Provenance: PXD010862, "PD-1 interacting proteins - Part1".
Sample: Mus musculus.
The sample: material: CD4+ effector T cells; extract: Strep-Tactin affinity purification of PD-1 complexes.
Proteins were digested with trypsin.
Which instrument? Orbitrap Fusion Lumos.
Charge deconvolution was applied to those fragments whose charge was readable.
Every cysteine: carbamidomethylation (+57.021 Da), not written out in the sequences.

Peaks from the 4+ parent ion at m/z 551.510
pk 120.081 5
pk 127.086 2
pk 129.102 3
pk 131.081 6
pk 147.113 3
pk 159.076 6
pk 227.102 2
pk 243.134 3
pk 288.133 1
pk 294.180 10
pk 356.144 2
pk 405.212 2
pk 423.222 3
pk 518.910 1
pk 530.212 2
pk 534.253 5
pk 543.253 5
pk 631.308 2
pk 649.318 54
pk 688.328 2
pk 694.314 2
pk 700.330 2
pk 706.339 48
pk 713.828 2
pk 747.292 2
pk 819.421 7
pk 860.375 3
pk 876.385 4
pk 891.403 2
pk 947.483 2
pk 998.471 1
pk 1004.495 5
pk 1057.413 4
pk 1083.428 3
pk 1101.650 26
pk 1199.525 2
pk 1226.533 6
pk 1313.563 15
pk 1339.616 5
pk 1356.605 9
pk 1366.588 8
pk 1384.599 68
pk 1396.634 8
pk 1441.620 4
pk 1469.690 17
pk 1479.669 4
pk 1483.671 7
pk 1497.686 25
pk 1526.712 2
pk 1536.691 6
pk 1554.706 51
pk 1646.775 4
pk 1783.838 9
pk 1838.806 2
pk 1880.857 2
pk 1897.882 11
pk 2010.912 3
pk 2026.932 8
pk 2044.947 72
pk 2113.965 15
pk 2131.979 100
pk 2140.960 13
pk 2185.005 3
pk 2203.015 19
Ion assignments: 147.113 is y1 +K; 294.180 is y2 +F; 423.222 is y3 +E; 649.318 is y5 +PE; 706.339 is y6 +G; 819.421 is y7 +L; 947.483 is y9 +GA; 1004.495 is y10 +G; 1646.775 is y15; 1783.838 is y16 +H; 1897.882 is y17 +N; 2044.947 is y18 +F; 2131.979 is y19 +S; 159.076 is b2 +AS; 1199.525 is b10; 1313.563 is b12 +GG; 1384.599 is b13 +A; 1497.686 is b14 +L; 1554.706 is b15 +G; 518.910 is b15+++; 129.102 is y1-H2O; 405.212 is y3-H2O; 534.253 is y4-H2O; 631.308 is y5-H2O; 688.328 is y6-H2O; 1880.857 is y17-NH3; 2026.932 is y18-H2O; 2113.965 is y19-H2O; 288.133 is b3-H2O; 1366.588 is b13-H2O; 1479.669 is b14-H2O; 1536.691 is b15-H2O; 131.081 is a2; 1356.605 is a13; 1469.690 is a14; 1526.712 is a15; 2203.015 is prec; 227.102 is int. PE; 356.144 is int. PEE; 120.081 is imm F
Sequences that fit:
  ASFNHFDKDHGGALGPEEFK (confidence 0.99)
Elemental formula: C99H139N27O31
Theoretical neutral mass: 2202.0130 Da
Bond coverage: 14 of 19
Source protein: Alpha-actinin-4 (Actn4, P57780)
Location: 773-792
Observed mass: 2202.011 Da
Order not shown by the fragments: F6-H10, P16-E17